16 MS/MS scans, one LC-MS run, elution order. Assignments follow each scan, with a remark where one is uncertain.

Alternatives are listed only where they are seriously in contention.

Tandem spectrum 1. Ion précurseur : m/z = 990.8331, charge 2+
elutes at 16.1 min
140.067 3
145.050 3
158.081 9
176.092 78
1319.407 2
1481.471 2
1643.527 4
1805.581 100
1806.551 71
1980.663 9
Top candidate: no reliable match

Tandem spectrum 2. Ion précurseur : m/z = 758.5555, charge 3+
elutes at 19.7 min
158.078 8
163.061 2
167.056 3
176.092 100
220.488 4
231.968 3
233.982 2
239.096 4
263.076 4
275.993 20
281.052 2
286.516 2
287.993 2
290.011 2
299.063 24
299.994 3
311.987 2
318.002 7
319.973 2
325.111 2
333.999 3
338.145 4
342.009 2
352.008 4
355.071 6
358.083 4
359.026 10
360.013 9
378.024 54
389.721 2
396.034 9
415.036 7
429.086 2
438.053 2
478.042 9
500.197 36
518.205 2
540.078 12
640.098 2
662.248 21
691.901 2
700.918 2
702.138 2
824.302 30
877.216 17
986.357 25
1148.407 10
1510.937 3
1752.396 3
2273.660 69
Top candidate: not identified

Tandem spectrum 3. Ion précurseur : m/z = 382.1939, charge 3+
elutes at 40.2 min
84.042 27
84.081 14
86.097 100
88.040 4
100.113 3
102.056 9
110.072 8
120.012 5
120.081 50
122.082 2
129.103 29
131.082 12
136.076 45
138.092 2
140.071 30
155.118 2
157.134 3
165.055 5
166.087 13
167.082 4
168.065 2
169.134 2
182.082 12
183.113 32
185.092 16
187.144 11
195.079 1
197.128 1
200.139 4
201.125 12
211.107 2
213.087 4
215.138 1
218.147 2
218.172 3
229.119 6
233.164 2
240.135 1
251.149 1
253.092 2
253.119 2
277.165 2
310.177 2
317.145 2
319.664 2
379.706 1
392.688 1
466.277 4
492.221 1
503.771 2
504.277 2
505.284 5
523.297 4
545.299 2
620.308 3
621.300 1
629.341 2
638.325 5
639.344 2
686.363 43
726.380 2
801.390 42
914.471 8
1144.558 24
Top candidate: ETLDGYRKY [near certain, 99%]
Mods: none; Error: +3.3 ppm; Organism: Homo sapiens
Identified fragments: 182.082 [y(1) +Y], 310.177 [y(2) +K], 466.277 [y(3) +R], 629.341 [y(4) +Y], 686.363 [y(5) +G], 801.390 [y(6) +D], 914.471 [y(7) +L], 392.688 [y(6)-17^2+], 213.087 [b(2)-18], 102.056 [a(1)], 1144.558 [p], 187.144 [int(TL-28)], 197.128 [int(TL-18)], 201.125 [int(LD-28)], 215.138 [int(TL)], 229.119 [int(LD)], 492.221 [int(DGYR)], 84.081 [K-17 immonium], 86.097 [L/I immonium], 88.040 [D immonium], 136.076 [Y immonium]

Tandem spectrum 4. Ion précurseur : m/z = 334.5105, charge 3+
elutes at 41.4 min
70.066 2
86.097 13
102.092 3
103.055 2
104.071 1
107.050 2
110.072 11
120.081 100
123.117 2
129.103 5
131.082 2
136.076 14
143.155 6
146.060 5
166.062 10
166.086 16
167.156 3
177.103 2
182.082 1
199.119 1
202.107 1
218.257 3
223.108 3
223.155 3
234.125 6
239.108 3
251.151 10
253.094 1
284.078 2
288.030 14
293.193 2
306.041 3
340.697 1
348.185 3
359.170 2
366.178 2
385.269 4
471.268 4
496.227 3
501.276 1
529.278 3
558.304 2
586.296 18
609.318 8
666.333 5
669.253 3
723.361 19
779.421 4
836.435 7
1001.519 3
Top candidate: IHDSRVAGF [likely, 80%]
Identified fragments: 166.086 [y(1) +F], 223.108 [y(2) +G], 251.151 [b(2) +IH], 366.178 [b(3) +D], 609.318 [b(5) +SR], 779.421 [b(7) +VA], 836.435 [b(8) +G], 223.155 [a(2)], 1001.519 [p], 253.094 [int(HD)], 359.170 [int(DSR)], 496.227 [int(HDSR)], 86.097 [L/I immonium], 110.072 [H immonium], 120.081 [F immonium]

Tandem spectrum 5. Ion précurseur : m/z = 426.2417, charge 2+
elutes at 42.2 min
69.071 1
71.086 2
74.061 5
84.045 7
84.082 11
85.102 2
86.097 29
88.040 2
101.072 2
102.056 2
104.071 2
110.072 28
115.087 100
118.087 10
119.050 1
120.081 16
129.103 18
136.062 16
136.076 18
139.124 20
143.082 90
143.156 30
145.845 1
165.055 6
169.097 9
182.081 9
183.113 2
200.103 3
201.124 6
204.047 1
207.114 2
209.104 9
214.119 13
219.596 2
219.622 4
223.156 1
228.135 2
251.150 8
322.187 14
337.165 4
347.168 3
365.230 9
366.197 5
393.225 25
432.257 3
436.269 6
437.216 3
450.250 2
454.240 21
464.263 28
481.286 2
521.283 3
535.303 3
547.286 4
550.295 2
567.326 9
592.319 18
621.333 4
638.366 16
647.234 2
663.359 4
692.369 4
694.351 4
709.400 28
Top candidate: AAAALHAQV [very likely, 95%]
Mods: none; Error: +3.2 ppm; Organism: Homo sapiens
Identified fragments: 118.087 [y(1) +V], 454.240 [y(4) +HAQ], 567.326 [y(5) +L], 638.366 [y(6) +A], 709.400 [y(7) +A], 143.082 [b(2) +AA], 214.119 [b(3) +A], 535.303 [b(6) +ALH], 228.135 [y(2)-18], 437.216 [y(4)-17], 550.295 [y(5)-17], 621.333 [y(6)-17], 692.369 [y(7)-17], 115.087 [a(2)], 200.103 [int(AQ)], 209.104 [int(HA)], 223.156 [int(LH-28)], 251.150 [int(LH)], 322.187 [int(ALH)], 337.165 [int(HAQ)], 393.225 [int(AALH)], 450.250 [int(LHAQ)], 84.045 [Q-17 immonium], 86.097 [L/I immonium], 101.072 [Q immonium], 110.072 [H immonium]

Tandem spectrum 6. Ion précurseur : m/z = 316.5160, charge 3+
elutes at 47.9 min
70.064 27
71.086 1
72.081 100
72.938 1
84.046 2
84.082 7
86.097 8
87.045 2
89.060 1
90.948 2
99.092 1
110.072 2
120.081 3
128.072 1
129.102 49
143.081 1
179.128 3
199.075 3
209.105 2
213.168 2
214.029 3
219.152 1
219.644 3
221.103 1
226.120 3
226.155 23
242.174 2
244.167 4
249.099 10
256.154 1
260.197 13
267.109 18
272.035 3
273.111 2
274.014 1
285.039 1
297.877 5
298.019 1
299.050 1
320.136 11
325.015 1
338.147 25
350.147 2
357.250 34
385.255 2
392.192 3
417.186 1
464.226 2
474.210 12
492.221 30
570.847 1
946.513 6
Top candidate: EHAPGVPKI [near certain, 98%]
Mods: none; Error: +2.7 ppm
Identified fragments: 260.197 [y(2) +KI], 357.250 [y(3) +P], 179.128 [y(3)^2+], 267.109 [b(2) +EH], 338.147 [b(3) +A], 492.221 [b(5) +PG], 249.099 [b(2)-18], 320.136 [b(3)-18], 417.186 [b(4)-18], 474.210 [b(5)-18], 464.226 [a(5)], 209.105 [int(HA)], 226.120 [int(APG)], 226.155 [int(PK)], 70.064 [P immonium], 72.081 [V immonium], 84.046 [E-18 immonium], 84.082 [K-17 immonium], 86.097 [L/I immonium], 110.072 [H immonium]

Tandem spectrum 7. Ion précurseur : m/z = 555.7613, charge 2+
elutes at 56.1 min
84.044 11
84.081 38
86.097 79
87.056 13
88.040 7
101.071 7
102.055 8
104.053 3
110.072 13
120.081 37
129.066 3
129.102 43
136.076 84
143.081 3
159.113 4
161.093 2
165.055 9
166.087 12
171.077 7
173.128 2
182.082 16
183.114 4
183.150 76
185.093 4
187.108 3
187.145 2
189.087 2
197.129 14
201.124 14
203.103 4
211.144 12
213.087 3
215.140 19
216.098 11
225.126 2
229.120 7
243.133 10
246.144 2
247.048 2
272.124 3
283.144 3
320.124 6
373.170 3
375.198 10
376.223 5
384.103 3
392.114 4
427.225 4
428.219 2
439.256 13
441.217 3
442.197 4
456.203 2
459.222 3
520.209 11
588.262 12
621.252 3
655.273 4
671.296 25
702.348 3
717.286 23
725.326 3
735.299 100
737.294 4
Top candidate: NTKDEM[Oxidation]PIF [likely, 70%]
Identified fragments: 166.087 [y(1) +F], 376.223 [y(3) +PI], 216.098 [b(2) +NT], 459.222 [b(4) +KD], 588.262 [b(5) +E], 735.299 [b(6) +M[Oxidation]], 442.197 [b(4)-17], 671.296 [b(6)-64], 717.286 [b(6)-18], 87.056 [a(1)], 373.170 [int(KDE)], 392.114 [int(DEM[Oxidation])], 520.209 [int(KDEM[Oxidation])], 84.044 [E-18 immonium], 84.081 [K-17 immonium], 86.097 [L/I immonium], 88.040 [D immonium], 102.055 [E immonium], 104.053 [M immonium], 120.081 [F immonium]

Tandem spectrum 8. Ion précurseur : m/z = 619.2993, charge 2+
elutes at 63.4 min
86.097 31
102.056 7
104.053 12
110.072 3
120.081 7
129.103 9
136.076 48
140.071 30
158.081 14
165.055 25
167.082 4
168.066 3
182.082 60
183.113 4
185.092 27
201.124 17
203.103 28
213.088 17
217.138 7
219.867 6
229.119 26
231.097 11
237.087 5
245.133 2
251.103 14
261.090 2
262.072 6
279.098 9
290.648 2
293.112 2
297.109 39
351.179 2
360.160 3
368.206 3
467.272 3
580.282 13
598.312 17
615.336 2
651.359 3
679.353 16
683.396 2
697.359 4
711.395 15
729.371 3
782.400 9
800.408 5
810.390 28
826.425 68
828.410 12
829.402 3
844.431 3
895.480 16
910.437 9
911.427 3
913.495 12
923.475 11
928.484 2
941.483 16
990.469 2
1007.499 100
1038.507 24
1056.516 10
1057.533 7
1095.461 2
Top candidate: ETPNRVMLDY [near certain, 99%]
Mods: none; Error: +2.6 ppm
Identified fragments: 182.082 [y(1) +Y], 297.109 [y(2) +D], 910.437 [y(7)], 1007.499 [y(8) +P], 231.097 [b(2) +ET], 697.359 [b(6)], 828.410 [b(7) +M], 941.483 [b(8) +L], 1056.516 [b(9) +D], 279.098 [y(2)-18], 990.469 [y(8)-17], 213.088 [b(2)-18], 580.282 [b(5)-18], 290.648 [b(5)-18^2+], 679.353 [b(6)-18], 810.390 [b(7)-18], 923.475 [b(8)-18], 1038.507 [b(9)-18], 102.056 [a(1)], 203.103 [a(2)], 800.408 [a(7)], 913.495 [a(8)], 201.124 [int(LD-28)], 217.138 [int(ML-28)], 229.119 [int(LD)], 245.133 [int(ML)], 360.160 [int(MLD)], 368.206 [int(PNR)], 467.272 [int(PNRV)], 598.312 [int(PNRVM)], 711.395 [int(PNRVML)], 86.097 [L/I immonium], 104.053 [M immonium], 136.076 [Y immonium]

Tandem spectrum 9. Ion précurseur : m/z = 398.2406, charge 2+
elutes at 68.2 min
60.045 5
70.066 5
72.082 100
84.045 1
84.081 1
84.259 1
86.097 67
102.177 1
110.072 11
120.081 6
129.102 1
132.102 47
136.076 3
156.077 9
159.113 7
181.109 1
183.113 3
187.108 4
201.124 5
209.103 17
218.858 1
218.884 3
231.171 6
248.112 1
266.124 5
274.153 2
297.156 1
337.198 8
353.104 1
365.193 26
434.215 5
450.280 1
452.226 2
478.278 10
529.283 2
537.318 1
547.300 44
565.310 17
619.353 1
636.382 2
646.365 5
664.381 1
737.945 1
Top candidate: HAGVISVL [very likely, 95%]
Mods: none; Error: +2.0 ppm; Organism: Homo sapiens
Identified fragments: 132.102 [y(1) +L], 231.171 [y(2) +V], 209.103 [b(2) +HA], 266.124 [b(3) +G], 365.193 [b(4) +V], 478.278 [b(5) +I], 565.310 [b(6) +S], 664.381 [b(7) +V], 248.112 [b(3)-18], 547.300 [b(6)-18], 274.153 [b(6)-18^2+], 646.365 [b(7)-18], 181.109 [a(2)], 337.198 [a(4)], 450.280 [a(5)], 537.318 [a(6)], 636.382 [a(7)], 159.113 [int(SV-28)], 183.113 [int(IS-18)], 187.108 [int(SV)], 201.124 [int(IS)], 60.045 [S immonium], 72.082 [V immonium], 86.097 [L/I immonium], 110.072 [H immonium]

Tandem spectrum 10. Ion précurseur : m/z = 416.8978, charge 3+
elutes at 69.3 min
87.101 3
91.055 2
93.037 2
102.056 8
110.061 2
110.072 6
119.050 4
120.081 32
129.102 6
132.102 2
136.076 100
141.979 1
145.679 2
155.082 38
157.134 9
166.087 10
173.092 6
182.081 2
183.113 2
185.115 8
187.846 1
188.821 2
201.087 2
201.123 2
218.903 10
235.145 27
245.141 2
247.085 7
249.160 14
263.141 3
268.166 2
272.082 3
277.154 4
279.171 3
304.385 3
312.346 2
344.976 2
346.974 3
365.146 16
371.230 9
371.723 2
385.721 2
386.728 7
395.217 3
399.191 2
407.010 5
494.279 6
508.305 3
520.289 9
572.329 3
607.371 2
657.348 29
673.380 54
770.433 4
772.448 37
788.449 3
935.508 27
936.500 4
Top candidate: EAIYVTRHLF [near certain, 99%]
Mods: none; Error: +4.2 ppm; Organism: Homo sapiens
Identified fragments: 166.087 [y(1) +F], 279.171 [y(2) +L], 572.329 [y(4) +RH], 673.380 [y(5) +T], 772.448 [y(6) +V], 386.728 [y(6)^2+], 935.508 [y(7) +Y], 201.087 [b(2) +EA], 102.056 [a(1)], 173.092 [a(2)], 183.113 [int(VT-18)], 201.123 [int(VT)], 235.145 [int(YV-28)], 249.160 [int(IY-28)], 263.141 [int(YV)], 277.154 [int(IY)], 395.217 [int(TRH)], 520.289 [int(YVTR)], 110.072 [H immonium], 120.081 [F immonium], 136.076 [Y immonium]

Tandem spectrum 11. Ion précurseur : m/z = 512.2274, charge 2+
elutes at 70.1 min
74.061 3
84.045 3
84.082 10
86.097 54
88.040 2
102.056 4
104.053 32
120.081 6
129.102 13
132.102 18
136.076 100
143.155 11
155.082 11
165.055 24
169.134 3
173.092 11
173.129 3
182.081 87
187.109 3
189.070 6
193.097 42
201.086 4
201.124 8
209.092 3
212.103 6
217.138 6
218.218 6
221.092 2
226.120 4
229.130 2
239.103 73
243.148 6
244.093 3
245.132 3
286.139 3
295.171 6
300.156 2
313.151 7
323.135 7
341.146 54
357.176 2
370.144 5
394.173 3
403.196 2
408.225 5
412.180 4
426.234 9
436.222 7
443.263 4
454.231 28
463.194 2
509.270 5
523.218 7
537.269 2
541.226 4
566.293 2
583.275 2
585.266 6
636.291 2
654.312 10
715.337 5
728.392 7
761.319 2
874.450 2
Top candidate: EAPGGELMGY [near certain, 99%]
Mods: none; Error: +2.3 ppm; Organism: Homo sapiens
Identified fragments: 182.081 [y(1) +Y], 239.103 [y(2) +G], 370.144 [y(3) +M], 201.086 [b(2) +EA], 412.180 [b(5) +PGG], 541.226 [b(6) +E], 654.312 [b(7) +L], 221.092 [y(2)-18], 394.173 [b(5)-18], 523.218 [b(6)-18], 102.056 [a(1)], 173.092 [a(2)], 155.082 [int(PG)], 189.070 [int(MG)], 212.103 [int(PGG)], 217.138 [int(LM-28)], 226.120 [int(APG)], 244.093 [int(GGE)], 245.132 [int(LM)], 300.156 [int(GEL)], 341.146 [int(PGGE)], 357.176 [int(GGEL)], 454.231 [int(PGGEL)], 585.266 [int(PGGELM)], 84.045 [E-18 immonium], 86.097 [L/I immonium], 104.053 [M immonium], 136.076 [Y immonium]

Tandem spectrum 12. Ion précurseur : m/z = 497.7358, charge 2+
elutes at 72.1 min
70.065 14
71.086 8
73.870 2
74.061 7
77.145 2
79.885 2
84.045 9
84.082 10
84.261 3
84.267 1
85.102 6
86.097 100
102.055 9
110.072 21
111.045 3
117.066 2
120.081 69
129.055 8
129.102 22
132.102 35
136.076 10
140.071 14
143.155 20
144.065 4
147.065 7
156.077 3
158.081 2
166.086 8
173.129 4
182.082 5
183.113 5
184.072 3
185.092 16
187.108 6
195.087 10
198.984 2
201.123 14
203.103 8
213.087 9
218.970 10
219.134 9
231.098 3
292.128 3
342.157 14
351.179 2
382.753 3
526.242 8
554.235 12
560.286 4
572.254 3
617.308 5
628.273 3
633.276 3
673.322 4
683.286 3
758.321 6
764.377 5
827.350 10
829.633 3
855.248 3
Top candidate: ETFGHFGSL [very likely, 95%]
Mods: none; Error: +1.5 ppm; Organism: Homo sapiens
Identified fragments: 132.102 [y(1) +L], 219.134 [y(2) +S], 560.286 [y(5) +HFG], 617.308 [y(6) +G], 764.377 [y(7) +F], 231.098 [b(2) +ET], 572.254 [b(5) +FGH], 201.123 [y(2)-18], 213.087 [b(2)-18], 554.235 [b(5)-18], 758.321 [b(7)-18], 102.055 [a(1)], 203.103 [a(2)], 195.087 [int(GH)], 292.128 [int(FGS)], 342.157 [int(FGH)], 74.061 [T immonium], 84.045 [E-18 immonium], 86.097 [L/I immonium], 110.072 [H immonium], 120.081 [F immonium]

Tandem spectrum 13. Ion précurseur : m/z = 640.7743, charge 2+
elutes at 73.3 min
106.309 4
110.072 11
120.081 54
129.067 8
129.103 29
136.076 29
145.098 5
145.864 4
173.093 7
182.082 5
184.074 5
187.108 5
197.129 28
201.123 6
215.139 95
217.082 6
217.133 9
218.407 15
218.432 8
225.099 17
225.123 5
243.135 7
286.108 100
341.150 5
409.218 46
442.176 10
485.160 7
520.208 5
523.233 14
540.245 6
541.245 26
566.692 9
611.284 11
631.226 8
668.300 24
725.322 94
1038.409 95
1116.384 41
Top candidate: no confident match

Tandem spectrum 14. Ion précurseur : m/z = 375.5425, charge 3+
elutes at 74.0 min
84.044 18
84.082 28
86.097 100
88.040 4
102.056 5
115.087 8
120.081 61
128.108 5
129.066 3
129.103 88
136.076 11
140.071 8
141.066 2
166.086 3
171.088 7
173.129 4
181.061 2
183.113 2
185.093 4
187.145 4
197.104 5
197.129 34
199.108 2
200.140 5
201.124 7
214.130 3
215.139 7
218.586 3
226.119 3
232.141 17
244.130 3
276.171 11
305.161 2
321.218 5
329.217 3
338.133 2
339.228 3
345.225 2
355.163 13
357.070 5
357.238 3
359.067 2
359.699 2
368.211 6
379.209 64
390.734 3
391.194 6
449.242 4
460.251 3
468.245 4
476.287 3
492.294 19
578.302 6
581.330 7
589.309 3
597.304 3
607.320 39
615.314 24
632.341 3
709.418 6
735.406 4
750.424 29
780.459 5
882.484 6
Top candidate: ELFKDIGRF [near certain, 99%]
Mods: none; Error: +2.7 ppm; Organism: Homo sapiens
Identified fragments: 166.086 [y(1) +F], 379.209 [y(3) +GR], 492.294 [y(4) +I], 607.320 [y(5) +D], 368.211 [y(6)^2+ +K], 882.484 [y(7) +F], 305.161 [y(2)-17], 589.309 [y(5)-18], 359.699 [y(6)-17^2+], 615.314 [b(5)-18], 102.056 [a(1)], 215.139 [a(2)], 214.130 [int(GR)], 244.130 [int(KD)], 276.171 [int(FK)], 84.044 [E-18 immonium], 84.082 [K-17 immonium], 86.097 [L/I immonium], 88.040 [D immonium], 120.081 [F immonium]

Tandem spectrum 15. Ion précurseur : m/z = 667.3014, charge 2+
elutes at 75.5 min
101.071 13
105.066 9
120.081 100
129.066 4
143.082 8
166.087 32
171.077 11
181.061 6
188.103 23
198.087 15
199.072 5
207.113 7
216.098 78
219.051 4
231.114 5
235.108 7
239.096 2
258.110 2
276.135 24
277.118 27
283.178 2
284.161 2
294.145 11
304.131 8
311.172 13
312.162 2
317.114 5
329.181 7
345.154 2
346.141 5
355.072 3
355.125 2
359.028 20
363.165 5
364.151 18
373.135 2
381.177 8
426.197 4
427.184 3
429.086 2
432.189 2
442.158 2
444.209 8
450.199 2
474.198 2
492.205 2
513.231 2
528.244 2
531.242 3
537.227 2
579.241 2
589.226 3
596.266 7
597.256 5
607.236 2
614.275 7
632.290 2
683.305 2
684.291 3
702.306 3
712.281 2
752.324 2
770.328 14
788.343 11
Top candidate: NTIDSTSSFSQF [near certain, 99%]
Mods: none; Error: +3.7 ppm; Organism: Homo sapiens
Identified fragments: 166.087 [y(1) +F], 294.145 [y(2) +Q], 381.177 [y(3) +S], 528.244 [y(4) +F], 702.306 [y(6) +SS], 216.098 [b(2) +NT], 329.181 [b(3) +I], 444.209 [b(4) +D], 531.242 [b(5) +S], 632.290 [b(6) +T], 276.135 [y(2)-18], 277.118 [y(2)-17], 363.165 [y(3)-18], 364.151 [y(3)-17], 198.087 [b(2)-18], 199.072 [b(2)-17], 311.172 [b(3)-18], 426.197 [b(4)-18], 427.184 [b(4)-17], 513.231 [b(5)-18], 614.275 [b(6)-18], 788.343 [b(8)-18], 188.103 [a(2)], 207.113 [int(SF-28)], 235.108 [int(SF)], 450.199 [int(SFSQ)], 101.071 [Q immonium], 120.081 [F immonium]

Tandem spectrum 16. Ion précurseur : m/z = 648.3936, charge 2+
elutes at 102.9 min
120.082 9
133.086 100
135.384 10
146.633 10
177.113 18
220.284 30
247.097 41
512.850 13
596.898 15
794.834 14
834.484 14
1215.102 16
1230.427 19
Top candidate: no reliable match

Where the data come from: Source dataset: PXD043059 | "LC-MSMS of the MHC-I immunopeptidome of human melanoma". This one is from Homo sapiens. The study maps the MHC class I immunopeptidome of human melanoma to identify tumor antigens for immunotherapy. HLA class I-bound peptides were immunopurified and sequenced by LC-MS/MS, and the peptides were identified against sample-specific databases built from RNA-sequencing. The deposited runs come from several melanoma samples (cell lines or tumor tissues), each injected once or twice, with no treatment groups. Experimental condition: extract: MHC class I immunoprecipitated peptides. Sample preparation did not include digestion with a protease. Data were collected on orbitrap.